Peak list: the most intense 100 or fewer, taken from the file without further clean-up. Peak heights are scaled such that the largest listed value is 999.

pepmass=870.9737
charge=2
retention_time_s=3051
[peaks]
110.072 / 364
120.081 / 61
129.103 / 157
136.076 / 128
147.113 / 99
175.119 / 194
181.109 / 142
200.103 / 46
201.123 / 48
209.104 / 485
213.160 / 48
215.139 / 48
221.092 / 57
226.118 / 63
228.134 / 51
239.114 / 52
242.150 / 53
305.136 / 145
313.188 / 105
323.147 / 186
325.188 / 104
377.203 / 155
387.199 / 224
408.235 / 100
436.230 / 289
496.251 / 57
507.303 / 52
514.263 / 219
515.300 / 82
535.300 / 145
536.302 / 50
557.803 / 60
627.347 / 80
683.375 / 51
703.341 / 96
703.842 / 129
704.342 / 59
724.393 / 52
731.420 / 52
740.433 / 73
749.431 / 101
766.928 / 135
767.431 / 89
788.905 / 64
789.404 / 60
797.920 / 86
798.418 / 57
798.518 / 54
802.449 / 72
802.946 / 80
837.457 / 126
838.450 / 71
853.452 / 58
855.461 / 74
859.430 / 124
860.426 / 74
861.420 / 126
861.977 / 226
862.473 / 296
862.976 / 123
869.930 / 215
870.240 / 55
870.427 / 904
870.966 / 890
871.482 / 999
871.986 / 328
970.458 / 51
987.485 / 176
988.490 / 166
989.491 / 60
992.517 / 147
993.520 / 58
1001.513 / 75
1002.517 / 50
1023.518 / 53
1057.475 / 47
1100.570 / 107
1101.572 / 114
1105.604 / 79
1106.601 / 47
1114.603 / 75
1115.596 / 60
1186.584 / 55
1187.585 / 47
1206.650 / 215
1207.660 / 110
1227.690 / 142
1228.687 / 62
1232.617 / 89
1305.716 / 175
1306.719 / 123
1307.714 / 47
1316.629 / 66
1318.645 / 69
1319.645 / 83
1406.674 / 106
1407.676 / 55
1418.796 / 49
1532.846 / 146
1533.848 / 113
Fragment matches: 147.11 is y1, 377.20 is y3, 514.26 is y4, 627.35 is y5, 740.43 is y6, 855.46 is y7, 992.52 is y8, 1105.60 is y9, 1206.65 is y10, 1305.72 is y11, 1418.80 is y12, 1532.85 is y13, 766.93 is y13²⁺, 802.45 is y14²⁺, 209.10 is b2, 323.15 is b3, 436.23 is b4, 535.30 is b5, 749.43 is b7, 1001.51 is b9, 1114.60 is b10, 557.80 is b10²⁺, 1227.69 is b11, 797.92 is b14²⁺, 129.10 is y1-H2O, 496.25 is y4-H2O, 305.14 is b3-H2O, 731.42 is b7-H2O, 724.39 is b13-H2O²⁺, 181.11 is a2, 408.24 is a4, 507.30 is a5, 861.98 is p-H2O²⁺, 201.12 is internal VT, 213.16 is internal IV, 215.14 is internal TL, 228.13 is internal NI, 239.11 is internal HT, 110.07 is immonium H, 536.30 is b5+i, 767.43 is y13²⁺+i, 798.42 is b14²⁺+i, 802.95 is y14²⁺+i, 862.47 is p-H2O²⁺+i, 862.98 is p-H2O²⁺+2i, 993.52 is y8+i, 1002.52 is b9+i, 1106.60 is y9+i, 1207.66 is y10+i, 1228.69 is b11+i, 1306.72 is y11+i, 1307.71 is y11+2i, 1533.85 is y13+i
Suggested sequence: HANIVTLHDIIHTEK
ID confidence: 0.99
PTMs: none
Molecular formula: C77H125N23O23
Precursor mass error: +0.6 ppm
Share of listed intensity explained: 47%
Cleavages seen: 13 of 14
From protein: Cyclin-dependent kinase 16 (CDK16, Q00536)
Location: 220-234
Taxon: Homo sapiens
Measured neutral mass: 1739.933 Da
Stretches of unproven order: T13-E14

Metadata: Sample species: Homo sapiens. Experimental condition: material: bladder tissue; method: LC-MS/MS, Q Exactive HF. The digest was prepared with trypsin. The peptide ions were fragmented by HCD.